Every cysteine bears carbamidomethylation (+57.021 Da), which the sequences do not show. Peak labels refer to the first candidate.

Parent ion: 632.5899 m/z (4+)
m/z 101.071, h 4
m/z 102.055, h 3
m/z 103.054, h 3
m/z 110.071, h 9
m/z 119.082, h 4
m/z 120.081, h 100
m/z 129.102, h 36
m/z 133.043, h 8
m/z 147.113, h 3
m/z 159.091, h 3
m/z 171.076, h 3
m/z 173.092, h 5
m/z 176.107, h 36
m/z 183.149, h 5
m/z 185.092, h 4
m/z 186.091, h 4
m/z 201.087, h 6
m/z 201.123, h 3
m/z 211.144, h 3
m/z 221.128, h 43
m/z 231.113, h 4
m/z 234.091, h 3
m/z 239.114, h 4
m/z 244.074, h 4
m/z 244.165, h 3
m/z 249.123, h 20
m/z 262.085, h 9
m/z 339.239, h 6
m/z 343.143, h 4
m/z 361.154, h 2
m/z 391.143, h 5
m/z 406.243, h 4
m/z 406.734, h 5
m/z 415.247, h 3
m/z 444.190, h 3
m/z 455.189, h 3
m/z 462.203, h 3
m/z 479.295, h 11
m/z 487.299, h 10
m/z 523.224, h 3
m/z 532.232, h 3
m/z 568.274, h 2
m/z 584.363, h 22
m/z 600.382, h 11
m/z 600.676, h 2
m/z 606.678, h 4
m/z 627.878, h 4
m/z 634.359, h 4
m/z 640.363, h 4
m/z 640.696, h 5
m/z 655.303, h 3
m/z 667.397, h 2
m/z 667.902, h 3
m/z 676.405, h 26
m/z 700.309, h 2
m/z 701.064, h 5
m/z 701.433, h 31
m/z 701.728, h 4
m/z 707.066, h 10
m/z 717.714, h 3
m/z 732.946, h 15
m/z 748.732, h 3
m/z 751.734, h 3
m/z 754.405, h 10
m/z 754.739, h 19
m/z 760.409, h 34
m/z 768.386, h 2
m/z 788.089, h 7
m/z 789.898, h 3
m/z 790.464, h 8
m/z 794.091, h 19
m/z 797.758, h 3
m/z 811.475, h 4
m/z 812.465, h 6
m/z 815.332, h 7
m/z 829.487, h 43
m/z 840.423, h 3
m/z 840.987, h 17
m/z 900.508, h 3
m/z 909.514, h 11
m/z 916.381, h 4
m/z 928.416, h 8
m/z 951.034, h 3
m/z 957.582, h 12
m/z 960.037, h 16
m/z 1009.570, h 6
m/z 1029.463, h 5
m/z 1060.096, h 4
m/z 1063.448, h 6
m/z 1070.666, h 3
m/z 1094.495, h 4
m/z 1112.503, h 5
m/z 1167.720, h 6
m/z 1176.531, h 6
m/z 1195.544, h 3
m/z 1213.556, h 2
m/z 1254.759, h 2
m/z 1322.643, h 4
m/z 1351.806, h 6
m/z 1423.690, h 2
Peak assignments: 101.071 = immonium Q | 110.071 = immonium H | 120.081 = immonium F | 129.102 = y1-H2O | 133.043 = immonium C(cam) | 147.113 = y1 | 183.149 = int. LP-CO | 185.092 = int. PS | 201.123 = int. TV | 211.144 = int. LP | 221.128 = a2 | 231.113 = b2-H2O | 234.091 = int. TC-CO | 239.114 = int. TH | 244.074 = int. TC-H2O | 244.165 = y2 | 249.123 = b2 | 262.085 = int. TC | 339.239 = int. PLK | 343.143 = int. CTV-H2O | 361.154 = int. CTV | 391.143 = b3-H2O | 406.243 = y7-H2O 2+ | 406.734 = y7-NH3 2+ | 415.247 = y7 2+ | 455.189 = int. THTD | 462.203 = int. TCTV | 479.295 = y8 2+ | 487.299 = y4 | 523.224 = b9-H2O 2+ | 532.232 = b9 2+ | 584.363 = y10 2+ | 600.382 = y5 | 606.678 = y16 3+ | 627.878 = y11 2+ | 640.363 = y17 3+ | 640.696 = y17 3+ 13C | 667.397 = y12-H2O 2+ | 667.902 = y12-H2O 2+ 13C | 676.405 = y12 2+ | 701.433 = y6 | 707.066 = y19 3+ | 732.946 = y13 2+ | 760.409 = y20 3+ | 790.464 = y14 2+ | 794.091 = y21 3+ | 811.475 = y7-H2O | 812.465 = y7-NH3 | 829.487 = y7 | 840.987 = y15 2+ | 900.508 = y16-H2O 2+ | 909.514 = y16 2+ | 951.034 = y17-H2O 2+ | 957.582 = y8 | 960.037 = y17 2+ | 1009.570 = y18 2+ | 1060.096 = y19 2+ | 1063.448 = b9 | 1070.666 = y9 | 1167.720 = y10 | 1176.531 = b10 | 1254.759 = y11 | 1351.806 = y12
Call: FTCTVTHTDLPSPLKQTISRPK
Estimated probability: 99%
Other contenders: none
Modified residues: only the fixed ones; Elemental formula: C111H183N31O34S; Calculated mass: 2526.3264 Da; Precursor error: +1.6 ppm; Intensity explained: 78%; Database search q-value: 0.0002; Neutral mass: 2526.330 Da; Order not shown by the fragments: S19-R20

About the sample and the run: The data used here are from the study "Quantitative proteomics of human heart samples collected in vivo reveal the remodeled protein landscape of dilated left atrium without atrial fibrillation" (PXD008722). The biological material was derived from Homo sapiens. Sample conditions: material: right atrium biopsy; clinical group: mitral valve regurgitation; fraction: 6. For digestion, trypsin was used. How were the spectra acquired? On Q Exactive, using HCD.